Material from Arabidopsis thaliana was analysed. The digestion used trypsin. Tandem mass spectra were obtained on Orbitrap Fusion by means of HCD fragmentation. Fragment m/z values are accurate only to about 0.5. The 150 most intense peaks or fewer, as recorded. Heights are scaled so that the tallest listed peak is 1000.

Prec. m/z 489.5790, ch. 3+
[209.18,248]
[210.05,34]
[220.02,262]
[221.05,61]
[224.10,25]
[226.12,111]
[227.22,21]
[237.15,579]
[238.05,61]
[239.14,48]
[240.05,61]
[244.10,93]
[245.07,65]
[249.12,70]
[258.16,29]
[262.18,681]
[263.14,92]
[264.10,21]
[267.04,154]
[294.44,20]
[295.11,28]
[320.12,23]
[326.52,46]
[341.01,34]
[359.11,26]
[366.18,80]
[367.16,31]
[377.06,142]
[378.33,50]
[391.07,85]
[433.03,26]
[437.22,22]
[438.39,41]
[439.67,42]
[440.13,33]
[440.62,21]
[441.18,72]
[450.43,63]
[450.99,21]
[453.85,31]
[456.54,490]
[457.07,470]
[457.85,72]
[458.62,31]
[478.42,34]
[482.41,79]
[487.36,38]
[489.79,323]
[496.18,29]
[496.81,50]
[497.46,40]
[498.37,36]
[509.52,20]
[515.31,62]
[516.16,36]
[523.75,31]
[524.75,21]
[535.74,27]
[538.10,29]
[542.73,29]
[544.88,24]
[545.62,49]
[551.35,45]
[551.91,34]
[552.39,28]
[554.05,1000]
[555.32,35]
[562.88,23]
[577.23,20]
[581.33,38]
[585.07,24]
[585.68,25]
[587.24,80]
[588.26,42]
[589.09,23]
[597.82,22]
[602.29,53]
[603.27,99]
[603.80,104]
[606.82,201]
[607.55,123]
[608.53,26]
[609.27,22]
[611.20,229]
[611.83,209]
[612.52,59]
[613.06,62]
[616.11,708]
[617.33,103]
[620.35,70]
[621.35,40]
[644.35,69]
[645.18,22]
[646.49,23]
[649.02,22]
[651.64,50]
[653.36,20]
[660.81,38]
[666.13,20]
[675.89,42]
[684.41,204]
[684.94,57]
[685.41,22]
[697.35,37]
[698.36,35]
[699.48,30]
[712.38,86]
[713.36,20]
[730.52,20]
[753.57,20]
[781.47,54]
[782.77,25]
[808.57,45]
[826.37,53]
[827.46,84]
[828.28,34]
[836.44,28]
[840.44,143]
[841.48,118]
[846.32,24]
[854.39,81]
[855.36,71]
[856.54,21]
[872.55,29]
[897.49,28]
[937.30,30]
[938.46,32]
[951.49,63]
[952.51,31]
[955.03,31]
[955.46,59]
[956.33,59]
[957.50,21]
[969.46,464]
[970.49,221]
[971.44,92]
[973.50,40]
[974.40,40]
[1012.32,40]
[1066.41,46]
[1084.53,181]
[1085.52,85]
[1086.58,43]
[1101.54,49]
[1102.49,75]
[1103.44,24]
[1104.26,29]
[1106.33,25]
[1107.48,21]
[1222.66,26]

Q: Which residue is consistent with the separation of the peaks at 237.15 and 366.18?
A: A gap of 129.03 fits glutamate (E), residue mass 129.04.

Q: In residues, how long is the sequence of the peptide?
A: 12 residues long.

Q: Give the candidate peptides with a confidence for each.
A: VHEQTREPLDDK
Conf.: 0.99
Other possibilities: none close

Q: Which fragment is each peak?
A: 209.18 [a2], 237.15 [b2], 244.10 [y2-H2O], 262.18 [y2], 366.18 [b3], 377.06 [y3], 456.54 [y11 3+], 587.24 [y5], 603.80 [b10 2+], 606.82 [y10-H2O 2+], 616.11 [y10 2+], 684.41 [y11 2+], 854.39 [y7-H2O], 973.50 [y8], 1084.53 [y9-NH3], 1085.52 [y9-NH3 iso1], 1101.54 [y9]

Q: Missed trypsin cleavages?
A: 1 left uncut: after R6.